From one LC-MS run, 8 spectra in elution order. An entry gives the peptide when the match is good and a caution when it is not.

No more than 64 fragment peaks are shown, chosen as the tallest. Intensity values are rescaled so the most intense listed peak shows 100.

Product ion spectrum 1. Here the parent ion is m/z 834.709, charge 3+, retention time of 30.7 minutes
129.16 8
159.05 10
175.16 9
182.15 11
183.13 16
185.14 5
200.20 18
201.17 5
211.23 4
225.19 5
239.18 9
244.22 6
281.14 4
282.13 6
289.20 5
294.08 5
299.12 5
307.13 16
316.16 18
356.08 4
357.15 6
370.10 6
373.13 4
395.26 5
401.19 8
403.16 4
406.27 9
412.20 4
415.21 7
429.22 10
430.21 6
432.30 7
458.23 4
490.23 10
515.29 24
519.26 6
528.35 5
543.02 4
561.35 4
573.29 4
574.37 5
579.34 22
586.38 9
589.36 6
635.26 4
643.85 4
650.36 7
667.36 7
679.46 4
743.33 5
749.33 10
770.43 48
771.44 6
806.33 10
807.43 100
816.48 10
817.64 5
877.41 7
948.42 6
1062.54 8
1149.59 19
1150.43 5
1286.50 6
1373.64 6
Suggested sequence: QVASTWNEVNSHSNAQC[Carbamidomethyl]VSNNR
Chance of being right: 0.95
Modified residues: carbamidomethylation on C17
Calculated mass: 2501.1102 Da
Intensity explained: 32%
Bonds covered: 12 of 21
Order taken from the database: Q1-A3, S4-N10, A15-Q16
Assigned peaks: 159.05: Imm-W | 175.16: y1 | 200.20: a2 | 211.23: b2-NH3 | 281.14: b3-H2O | 282.13: b3-NH3 | 289.20: y2 | 299.12: b3 | 403.16: y3 | 490.23: y4 | 589.36: y5 | 643.85: y11++ | 749.33: y6 | 770.43: b7-NH3 | 771.44: b7-NH3 isotope | 948.42: y8 | 1062.54: y9 | 1149.59: y10 | 1150.43: y10 isotope | 1286.50: y11 | 1373.64: y12

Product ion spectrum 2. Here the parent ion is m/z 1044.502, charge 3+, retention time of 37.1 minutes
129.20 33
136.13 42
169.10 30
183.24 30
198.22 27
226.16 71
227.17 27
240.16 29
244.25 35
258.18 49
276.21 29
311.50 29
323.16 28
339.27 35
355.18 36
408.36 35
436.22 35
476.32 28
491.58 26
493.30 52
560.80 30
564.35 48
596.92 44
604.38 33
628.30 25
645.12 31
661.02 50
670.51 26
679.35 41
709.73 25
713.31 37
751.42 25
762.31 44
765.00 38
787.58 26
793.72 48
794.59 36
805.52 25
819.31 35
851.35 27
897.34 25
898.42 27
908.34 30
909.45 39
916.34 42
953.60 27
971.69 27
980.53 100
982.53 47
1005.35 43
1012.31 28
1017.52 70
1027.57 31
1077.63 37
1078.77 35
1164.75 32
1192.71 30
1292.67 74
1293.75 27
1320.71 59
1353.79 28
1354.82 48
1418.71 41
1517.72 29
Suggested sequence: DKVERPEAGPLQPQPPQIQNGPM[Oxidation]NGC[Carbamidomethyl]EK as its M+1 isotope
Chance of being right: 0.45
Next best: DKVERPEAGPLQPQPPQIQN[Deamidated]GPM[Oxidation]NGC[Carbamidomethyl]EK - 0.30; DKVERPEAGPLQPQPPQIQNGPM[Oxidation]N[Deamidated]GC[Carbamidomethyl]EK - 0.10
Assigned peaks under the best match: 129.20: y1-H2O | 226.16: b2-H2O | 244.25: b2 | 276.21: y2 | 436.22: y3 | 476.32: y4-NH3 | 493.30: y4 | 596.92: b11++ | 628.30: b5 | 661.02: b12++ or b18+++ | 709.73: b13++ | 793.72: y14++ | 851.35: y7 | 908.34: y8 | 982.53: b9 | 1192.71: b11 | 1320.71: b12

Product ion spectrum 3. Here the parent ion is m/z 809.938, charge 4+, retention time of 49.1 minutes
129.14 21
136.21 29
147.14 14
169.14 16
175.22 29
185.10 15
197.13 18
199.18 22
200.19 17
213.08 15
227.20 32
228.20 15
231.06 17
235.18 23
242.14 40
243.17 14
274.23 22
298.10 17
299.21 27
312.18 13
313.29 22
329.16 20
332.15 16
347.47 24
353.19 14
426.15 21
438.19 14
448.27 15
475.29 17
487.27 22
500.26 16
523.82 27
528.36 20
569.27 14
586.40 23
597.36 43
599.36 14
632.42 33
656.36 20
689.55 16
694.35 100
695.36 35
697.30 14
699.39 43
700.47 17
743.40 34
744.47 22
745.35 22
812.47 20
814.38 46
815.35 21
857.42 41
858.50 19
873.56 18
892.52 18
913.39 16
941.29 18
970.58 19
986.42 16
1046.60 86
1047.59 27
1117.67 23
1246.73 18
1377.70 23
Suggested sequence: PKQMAVPSFTQQILC[Carbamidomethyl]PKPVHVRPPMPPR
Chance of being right: 0.85
Modified residues: carbamidomethylation on C15
Calculated mass: 3235.7297 Da
Intensity explained: 23%
Bonds covered: 8 of 27
Order taken from the database: P1-F9, T10-Q12, I13-H20, V21-R22
Assigned peaks: 175.22: y1 | 185.10: y3++ | 299.21: y5++ | 475.29: y8++ | 500.26: y4 | 528.36: a5 | 597.36: y5 | 632.42: y16+++ | 694.35: y6 | 695.36: y6 isotope | 986.42: b9

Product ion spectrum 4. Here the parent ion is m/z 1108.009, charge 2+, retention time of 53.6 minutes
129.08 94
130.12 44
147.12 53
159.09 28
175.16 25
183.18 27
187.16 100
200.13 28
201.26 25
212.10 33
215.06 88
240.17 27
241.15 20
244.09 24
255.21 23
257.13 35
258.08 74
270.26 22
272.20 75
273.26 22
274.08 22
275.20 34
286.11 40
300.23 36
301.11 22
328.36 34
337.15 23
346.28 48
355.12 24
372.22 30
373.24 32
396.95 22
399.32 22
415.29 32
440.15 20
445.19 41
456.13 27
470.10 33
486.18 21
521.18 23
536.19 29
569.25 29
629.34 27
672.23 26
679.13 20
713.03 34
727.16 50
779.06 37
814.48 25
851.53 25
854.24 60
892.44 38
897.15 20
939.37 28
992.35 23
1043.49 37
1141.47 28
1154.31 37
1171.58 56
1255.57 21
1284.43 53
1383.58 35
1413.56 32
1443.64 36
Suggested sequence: DVISNTSDVIGTC[Carbamidomethyl]EAADVAQK with a sodium ion in place of a proton (+21.982 Da) (unlocalised)
Chance of being right: 0.90
Assigned peaks: 129.08: y1-H2O | 147.12: y1 | 187.16: a2 | 215.06: b2 | 257.13: y2-H2O | 275.20: y2 | 300.23: a3 | 328.36: b3 | 346.28: y3 | 415.29: b4 | 445.19: y4 | 814.48: b8-H2O | 1171.58: y11 | 1284.43: y12 | 1383.58: y13

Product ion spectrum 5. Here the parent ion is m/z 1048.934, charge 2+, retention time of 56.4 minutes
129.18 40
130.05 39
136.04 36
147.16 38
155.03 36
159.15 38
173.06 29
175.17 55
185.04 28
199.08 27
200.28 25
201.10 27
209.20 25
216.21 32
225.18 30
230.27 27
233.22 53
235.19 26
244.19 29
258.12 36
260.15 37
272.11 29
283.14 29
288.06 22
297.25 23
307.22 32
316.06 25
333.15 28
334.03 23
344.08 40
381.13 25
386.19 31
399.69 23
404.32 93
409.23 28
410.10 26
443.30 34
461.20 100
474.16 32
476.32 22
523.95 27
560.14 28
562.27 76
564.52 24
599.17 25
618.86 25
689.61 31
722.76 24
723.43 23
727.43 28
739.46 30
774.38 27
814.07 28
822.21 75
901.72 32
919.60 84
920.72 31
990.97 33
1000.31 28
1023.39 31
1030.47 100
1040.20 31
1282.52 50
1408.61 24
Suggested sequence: WEQGQADYMGADSFDNIK + a sodium ion in place of a proton (+21.982 Da) (site open)
Chance of being right: 0.40
Assigned peaks: 129.18: y1-H2O | 136.04: Imm-Y | 147.16: y1 | 260.15: y2 | 288.06: a2 | 316.06: b2 | 560.14: y10++ | 723.43: y6 | 1040.20: p-H2O++ | 1282.52: y11

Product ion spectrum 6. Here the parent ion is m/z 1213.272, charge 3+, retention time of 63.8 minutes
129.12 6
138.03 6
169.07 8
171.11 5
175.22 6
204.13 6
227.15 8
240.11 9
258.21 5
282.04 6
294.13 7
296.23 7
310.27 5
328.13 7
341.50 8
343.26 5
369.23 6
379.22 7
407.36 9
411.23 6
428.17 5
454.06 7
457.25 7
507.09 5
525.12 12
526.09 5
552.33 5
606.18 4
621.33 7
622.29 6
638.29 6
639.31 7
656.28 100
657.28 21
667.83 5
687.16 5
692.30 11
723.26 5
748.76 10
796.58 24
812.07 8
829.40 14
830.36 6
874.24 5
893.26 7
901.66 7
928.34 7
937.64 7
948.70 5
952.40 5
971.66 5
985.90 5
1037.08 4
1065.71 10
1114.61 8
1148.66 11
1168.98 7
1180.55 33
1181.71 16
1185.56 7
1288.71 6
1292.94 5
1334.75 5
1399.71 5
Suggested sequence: RSPLSDPPSQDPTPAATPETPPVISAVVHATDEEK as its M+1 isotope
Chance of being right: 0.90
Modified residues: none
Calculated mass: 3635.7955 Da
Intensity explained: 46%
Bonds covered: 10 of 34
Order taken from the database: R1-P3, L4-D6, P7-S9, D11-T20, P21-I24, S25-V27, T31-K35
Assigned peaks: 171.11: b3++ | 227.15: b2-NH3 | 258.21: y2-H2O | 621.33: y5 | 638.29: b6-H2O | 656.28: b6 | 657.28: b6 isotope | 692.30: y6 | 796.58: y15++ | 829.40: y7 | 830.36: y7 isotope | 928.34: y8 | 937.64: b9 | 1065.71: b10 | 1180.55: b11 or y23++ | 1185.56: y11

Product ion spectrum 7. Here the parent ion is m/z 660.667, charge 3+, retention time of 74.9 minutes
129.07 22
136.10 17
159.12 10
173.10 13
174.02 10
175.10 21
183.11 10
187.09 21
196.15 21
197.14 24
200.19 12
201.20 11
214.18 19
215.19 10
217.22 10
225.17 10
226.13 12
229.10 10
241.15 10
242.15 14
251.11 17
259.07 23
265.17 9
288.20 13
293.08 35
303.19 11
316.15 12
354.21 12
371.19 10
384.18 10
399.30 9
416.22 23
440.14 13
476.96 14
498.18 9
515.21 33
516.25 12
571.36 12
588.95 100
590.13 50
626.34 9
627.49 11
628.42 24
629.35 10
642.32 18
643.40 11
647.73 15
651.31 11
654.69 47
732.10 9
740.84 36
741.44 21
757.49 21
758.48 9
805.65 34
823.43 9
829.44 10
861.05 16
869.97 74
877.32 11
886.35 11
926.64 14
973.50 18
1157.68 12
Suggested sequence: QLEESVDALSEELVQLR and a sodium ion in place of a proton (+21.982 Da), position not fixed by the fragments
Chance of being right: 0.90
Assigned peaks: 175.10: y1 | 214.18: a2 | 242.15: b2 | 288.20: y2 | 371.19: b3 | 416.22: y3 | 515.21: y4 | 516.25: y4 isotope | 628.42: y5 | 629.35: y5 isotope | 647.73: y11++ | 654.69: p-H2O+++ | 740.84: y13++ | 757.49: y6 | 758.48: y6 isotope | 805.65: y14++ | 823.43: b7 | 869.97: y15++ | 886.35: y7 | 926.64: y16++ | 973.50: y8 | 1157.68: y10

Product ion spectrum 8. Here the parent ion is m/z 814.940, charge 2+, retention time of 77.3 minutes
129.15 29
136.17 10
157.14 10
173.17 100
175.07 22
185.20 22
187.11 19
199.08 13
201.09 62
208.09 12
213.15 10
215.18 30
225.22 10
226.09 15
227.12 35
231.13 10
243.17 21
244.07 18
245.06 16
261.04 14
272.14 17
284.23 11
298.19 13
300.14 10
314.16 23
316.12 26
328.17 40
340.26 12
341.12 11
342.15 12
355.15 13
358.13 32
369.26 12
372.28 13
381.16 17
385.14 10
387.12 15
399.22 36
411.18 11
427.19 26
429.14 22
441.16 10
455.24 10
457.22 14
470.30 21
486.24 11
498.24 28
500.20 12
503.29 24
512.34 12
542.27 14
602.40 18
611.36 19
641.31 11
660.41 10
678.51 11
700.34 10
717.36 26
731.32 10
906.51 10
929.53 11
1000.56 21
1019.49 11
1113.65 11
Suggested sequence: EGLSNQLRVQTEVR
Chance of being right: 0.25
Next best: TVDLELEAQ[Deamidated]IDILR - 0.20
Assigned peaks under the best match: 157.14: y1-H2O | 175.07: y1 | 187.11: b2 | 272.14: a3 | 300.14: b3 | 369.26: b4-H2O | 385.14: y3-H2O | 387.12: b4 | 486.24: y4-H2O | 611.36: b6-H2O | 731.32: y6 | 1000.56: y8

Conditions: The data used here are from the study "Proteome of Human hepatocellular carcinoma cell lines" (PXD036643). Material from Homo sapiens was analysed. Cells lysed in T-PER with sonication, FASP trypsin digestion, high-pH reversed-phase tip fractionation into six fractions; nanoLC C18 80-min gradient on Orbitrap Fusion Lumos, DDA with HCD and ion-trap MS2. Sample details: run type: fraction series; strain: HCCLM3; material: cultured cells; health: hepatocellular carcinoma; medium: DMEM with 10% fetal bovine serum; extract: whole-cell lysate tryptic peptides, high-pH reversed-phase fractionated; fraction: 3. The digestion used trypsin. Precursors were fragmented using HCD. Fragment m/z values are accurate only to about 0.5.